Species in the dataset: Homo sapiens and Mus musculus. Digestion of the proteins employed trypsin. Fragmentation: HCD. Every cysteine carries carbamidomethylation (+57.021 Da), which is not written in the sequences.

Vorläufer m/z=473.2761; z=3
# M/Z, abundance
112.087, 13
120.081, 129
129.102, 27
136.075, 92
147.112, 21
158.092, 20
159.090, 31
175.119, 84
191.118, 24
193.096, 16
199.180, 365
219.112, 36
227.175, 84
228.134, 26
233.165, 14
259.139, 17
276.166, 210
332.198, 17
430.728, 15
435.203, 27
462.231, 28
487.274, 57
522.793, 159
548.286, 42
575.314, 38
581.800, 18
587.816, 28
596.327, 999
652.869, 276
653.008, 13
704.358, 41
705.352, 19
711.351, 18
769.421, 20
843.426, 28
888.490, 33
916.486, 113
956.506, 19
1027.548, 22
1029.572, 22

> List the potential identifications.
- LLFALRELGETR	secure

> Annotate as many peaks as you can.
y_10^2 = 596.327, a_2 = 199.180, y_11^2 = 652.869, y_2 = 276.166, y_9^2 = 522.793, imm. F = 120.081, y_1 = 175.119, b_2 = 227.175, y_8^2 = 487.274, y_6 = 704.358, y_5 = 575.314, internal-FA = 219.112, y_7-NH3 = 843.426, y_10-NH3^2 = 587.816, y_4 = 462.231, internal-FA-CO = 191.118, y_9-NH3 = 1027.548, y_1-NH3 = 158.092, y_8-NH3 = 956.506, y_2-NH3 = 259.139, internal-LFA = 332.198, y_7^2 = 430.728, imm. R-NH3 = 112.087